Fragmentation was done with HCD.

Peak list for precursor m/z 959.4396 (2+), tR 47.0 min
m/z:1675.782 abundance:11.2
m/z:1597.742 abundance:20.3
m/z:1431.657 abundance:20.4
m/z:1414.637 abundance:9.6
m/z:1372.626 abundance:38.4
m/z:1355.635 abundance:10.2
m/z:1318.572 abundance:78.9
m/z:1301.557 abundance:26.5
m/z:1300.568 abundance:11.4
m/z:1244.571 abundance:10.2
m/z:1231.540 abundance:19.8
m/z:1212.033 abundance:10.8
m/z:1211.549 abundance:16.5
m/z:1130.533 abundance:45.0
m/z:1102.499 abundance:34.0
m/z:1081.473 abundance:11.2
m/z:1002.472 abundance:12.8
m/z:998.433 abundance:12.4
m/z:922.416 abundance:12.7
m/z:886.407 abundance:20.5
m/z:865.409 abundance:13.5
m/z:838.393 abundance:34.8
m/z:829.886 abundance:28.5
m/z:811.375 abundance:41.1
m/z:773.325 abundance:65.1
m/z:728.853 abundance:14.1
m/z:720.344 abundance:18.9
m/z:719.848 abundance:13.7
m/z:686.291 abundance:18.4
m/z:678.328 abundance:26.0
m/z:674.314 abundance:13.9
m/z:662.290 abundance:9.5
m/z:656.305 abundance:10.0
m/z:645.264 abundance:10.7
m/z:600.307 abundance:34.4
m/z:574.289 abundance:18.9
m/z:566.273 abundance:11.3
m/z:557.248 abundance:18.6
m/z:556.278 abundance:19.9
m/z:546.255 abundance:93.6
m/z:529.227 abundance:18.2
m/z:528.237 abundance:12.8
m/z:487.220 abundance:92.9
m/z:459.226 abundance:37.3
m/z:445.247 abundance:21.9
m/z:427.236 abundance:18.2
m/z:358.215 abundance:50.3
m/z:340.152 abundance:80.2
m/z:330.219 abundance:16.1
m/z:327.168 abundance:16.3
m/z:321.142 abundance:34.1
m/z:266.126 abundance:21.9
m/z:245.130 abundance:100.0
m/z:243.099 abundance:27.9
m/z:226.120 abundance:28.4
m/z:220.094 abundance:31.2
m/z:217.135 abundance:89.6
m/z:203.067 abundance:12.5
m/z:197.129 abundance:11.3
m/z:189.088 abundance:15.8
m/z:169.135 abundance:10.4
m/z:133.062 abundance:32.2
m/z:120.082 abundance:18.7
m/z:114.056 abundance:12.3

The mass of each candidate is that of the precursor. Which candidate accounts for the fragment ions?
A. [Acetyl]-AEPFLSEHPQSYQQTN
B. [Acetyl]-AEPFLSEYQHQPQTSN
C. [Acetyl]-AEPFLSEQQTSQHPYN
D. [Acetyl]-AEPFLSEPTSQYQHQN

Candidate B. Matched b and y ions per candidate: 12 for A, 20 for B, 12 for C and 12 for D.

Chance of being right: 99%
Fragment matches: 245.130 (int PF), 546.255 (y5+), 487.220 (b4+), 217.135 (int PF-CO), 340.152 (b3+), 1318.572 (y11+), 358.215 (int PFL), 811.375 (y7+), 1372.626 (b11+), 459.226 (a4+), 838.393 (y14++), 600.307 (b5+), 321.142 (y3+), 1102.499 (y9+), 133.062 (y1+), 220.094 (y2+), 829.886 (y14-NH3++), 226.120 (int QP), 243.099 (b2+), 1301.557 (y11-NH3+), 445.247 (int PFLS), 266.126 (int QH), 1431.657 (y12+), 1597.742 (b13+), 1231.540 (y10+), 574.289 (int PFLSE), 120.082 (F immonium), 557.248 (int YQHQ), 529.227 (y5-NH3+), 327.168 (int PQT), 189.088 (int TS), 674.314 (y6+), 203.067 (y2-NH3+), 114.056 (b1+), 1300.568 (y11-H2O+), 1675.782 (y14+), 1244.571 (b10+), 656.305 (y6-H2O+), 1414.637 (y12-NH3+)